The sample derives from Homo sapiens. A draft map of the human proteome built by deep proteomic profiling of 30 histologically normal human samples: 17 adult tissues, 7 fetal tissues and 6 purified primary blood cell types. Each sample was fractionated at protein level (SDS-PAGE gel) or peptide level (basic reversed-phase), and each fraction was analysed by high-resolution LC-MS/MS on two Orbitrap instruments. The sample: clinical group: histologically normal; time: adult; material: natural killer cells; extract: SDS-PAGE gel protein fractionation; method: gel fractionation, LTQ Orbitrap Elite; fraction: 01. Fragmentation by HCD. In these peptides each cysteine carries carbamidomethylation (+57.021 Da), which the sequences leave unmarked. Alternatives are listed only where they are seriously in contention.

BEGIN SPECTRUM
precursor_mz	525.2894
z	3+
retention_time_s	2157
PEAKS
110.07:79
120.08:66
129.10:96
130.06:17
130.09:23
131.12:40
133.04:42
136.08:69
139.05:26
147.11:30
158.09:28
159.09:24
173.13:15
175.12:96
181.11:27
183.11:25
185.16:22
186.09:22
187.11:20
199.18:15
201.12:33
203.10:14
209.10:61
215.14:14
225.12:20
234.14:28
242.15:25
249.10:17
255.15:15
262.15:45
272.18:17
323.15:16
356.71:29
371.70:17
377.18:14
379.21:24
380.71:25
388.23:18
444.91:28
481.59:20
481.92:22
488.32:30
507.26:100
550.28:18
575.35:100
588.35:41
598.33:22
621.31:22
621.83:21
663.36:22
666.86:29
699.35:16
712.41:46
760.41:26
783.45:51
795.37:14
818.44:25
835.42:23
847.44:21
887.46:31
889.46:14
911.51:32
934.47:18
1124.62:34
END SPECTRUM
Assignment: IQHANVQAHSSLIR
ID confidence: 0.99
Modified residues: none | Molecular formula: C67H112N24O20 | Error: -1.3 ppm | Matched intensity: 35% | Protein match: Syntaxin-binding protein 2 (STXBP2, Q15833) | Residues: 426-439 | Observed mass: 1572.846 Da | Order not shown by the fragments: I1-Q2, N5-V6, S11-I13
What each peak is: {"imm(H)": 110.07, "y1-NH3": 158.09, "y1": 175.12, "b2-NH3": 225.12, "b2": 242.15, "internal HAN": 323.15, "y6++": 356.71, "b3": 379.21, "y12+++": 444.91, "y4": 488.32, "y5": 575.35, "y11++": 598.33, "b6": 663.36, "y12++": 666.86, "y6": 712.41, "y7": 783.45, "y8": 911.51, "y10": 1124.62}